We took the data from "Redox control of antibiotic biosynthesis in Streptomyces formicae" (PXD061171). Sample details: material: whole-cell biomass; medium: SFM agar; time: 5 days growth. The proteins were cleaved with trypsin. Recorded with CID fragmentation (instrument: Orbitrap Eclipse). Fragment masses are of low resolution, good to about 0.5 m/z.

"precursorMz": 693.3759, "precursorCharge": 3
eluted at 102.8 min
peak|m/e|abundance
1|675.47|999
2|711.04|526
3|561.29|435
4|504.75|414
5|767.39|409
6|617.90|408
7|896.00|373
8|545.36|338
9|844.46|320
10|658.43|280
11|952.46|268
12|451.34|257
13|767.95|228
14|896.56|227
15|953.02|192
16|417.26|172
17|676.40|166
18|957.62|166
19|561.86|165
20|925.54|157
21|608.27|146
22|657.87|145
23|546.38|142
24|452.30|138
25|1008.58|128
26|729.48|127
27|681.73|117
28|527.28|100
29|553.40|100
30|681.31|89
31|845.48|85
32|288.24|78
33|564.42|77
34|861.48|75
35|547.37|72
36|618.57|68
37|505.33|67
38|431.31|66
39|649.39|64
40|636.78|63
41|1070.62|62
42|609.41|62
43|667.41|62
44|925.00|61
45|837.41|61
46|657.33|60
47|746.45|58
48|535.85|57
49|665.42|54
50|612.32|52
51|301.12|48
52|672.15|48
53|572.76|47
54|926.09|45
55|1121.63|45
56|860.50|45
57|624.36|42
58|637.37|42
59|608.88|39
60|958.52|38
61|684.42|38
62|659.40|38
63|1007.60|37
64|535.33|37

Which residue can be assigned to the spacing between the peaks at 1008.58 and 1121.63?
Here the gap is 113.05, a match for leucine or isoleucine (L/I) with its residue mass of 113.08.

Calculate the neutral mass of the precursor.
2077.106 Da, which is the difference m/z − 1.00728 multiplied by 3.

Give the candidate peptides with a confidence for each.
(+304.21)-GAIEADM(+15.99)LLDAIQELR [0.99]

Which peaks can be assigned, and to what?
b4 or b10++: 675.47
b11++: 711.04
b8++: 561.29
b7++: 504.75
b9++: 617.90
b14++: 896.00
y4: 545.36
y7: 844.46
y5: 658.43
b15++: 952.46
y3: 417.26
y8: 957.62
y11-H2O++: 657.87
b7: 1008.58
y6: 729.48
y7 isotope: 845.48
y2: 288.24
b6: 861.48
y9: 1070.62
b5: 746.45
y9++: 535.85
b8: 1121.63
y8 isotope: 958.52
y5 isotope: 659.40

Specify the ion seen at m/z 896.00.
The peak at m/z 896.00 comes from b14++, that is, the first 14 residues (GAIEADMLLDAIQE), charge 2+.